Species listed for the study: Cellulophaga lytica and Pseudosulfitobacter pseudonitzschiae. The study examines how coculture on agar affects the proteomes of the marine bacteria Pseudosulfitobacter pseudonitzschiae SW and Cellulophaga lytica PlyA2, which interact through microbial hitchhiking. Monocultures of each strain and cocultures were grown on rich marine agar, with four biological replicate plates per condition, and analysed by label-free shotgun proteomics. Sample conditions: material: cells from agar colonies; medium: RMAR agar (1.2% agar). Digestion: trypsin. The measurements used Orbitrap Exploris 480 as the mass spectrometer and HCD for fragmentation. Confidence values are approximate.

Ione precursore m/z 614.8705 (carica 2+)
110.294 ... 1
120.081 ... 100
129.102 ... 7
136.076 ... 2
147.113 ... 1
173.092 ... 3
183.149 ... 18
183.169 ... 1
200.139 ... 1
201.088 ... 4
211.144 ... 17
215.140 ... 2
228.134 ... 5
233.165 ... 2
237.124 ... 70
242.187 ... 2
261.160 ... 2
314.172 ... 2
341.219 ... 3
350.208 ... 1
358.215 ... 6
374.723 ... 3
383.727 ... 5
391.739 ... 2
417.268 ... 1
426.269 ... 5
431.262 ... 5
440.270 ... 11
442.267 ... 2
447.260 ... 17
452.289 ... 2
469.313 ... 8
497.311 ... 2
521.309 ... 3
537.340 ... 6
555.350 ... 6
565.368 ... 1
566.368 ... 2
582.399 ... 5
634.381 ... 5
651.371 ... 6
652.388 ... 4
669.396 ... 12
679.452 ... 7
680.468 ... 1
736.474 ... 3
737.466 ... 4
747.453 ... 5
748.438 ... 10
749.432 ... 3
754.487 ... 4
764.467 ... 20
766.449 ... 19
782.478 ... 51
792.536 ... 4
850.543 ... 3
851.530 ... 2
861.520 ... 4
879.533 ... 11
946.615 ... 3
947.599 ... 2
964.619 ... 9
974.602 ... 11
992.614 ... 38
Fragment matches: 120.081 (Imm-F), 173.092 (a2), 183.149 (int. IP-CO), 200.139 (int. LN-CO), 201.088 (b2), 211.144 (int. IP), 228.134 (int. LN), 233.165 (int. IF-CO), 237.124 (y2), 242.187 (int. LK), 261.160 (int. IF), 314.172 (b3), 341.219 (int. LNI), 350.208 (y3), 358.215 (int. PIF), 391.739 (b7(2+)), 431.262 (b8-H2O(2+)), 440.270 (b8(2+)), 442.267 (b4), 447.260 (y4), 469.313 (int. LKLN), 537.340 (b5-H2O), 555.350 (b5), 669.396 (b6), 754.487 (a7), 764.467 (b7-H2O), 782.478 (b7), 851.530 (a8), 861.520 (b8-H2O), 879.533 (b8), 964.619 (a9), 974.602 (b9-H2O), 992.614 (b9)
Proposed sequence: EALKLNIPIFA
Posterior probability: 99%
Mods: none
Molecular formula: C59H97N13O15
Monoisotopic mass: 1227.7227 Da
Matched intensity: 79%
Bonds covered: 8 of 10
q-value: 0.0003
Source protein: Small ribosomal subunit protein uS2 (rpsB, F0RC28)
Protein positions: 176-186
Organism: Cellulophaga lytica
Residues whose order the peaks leave open: E1-A2, F10-A11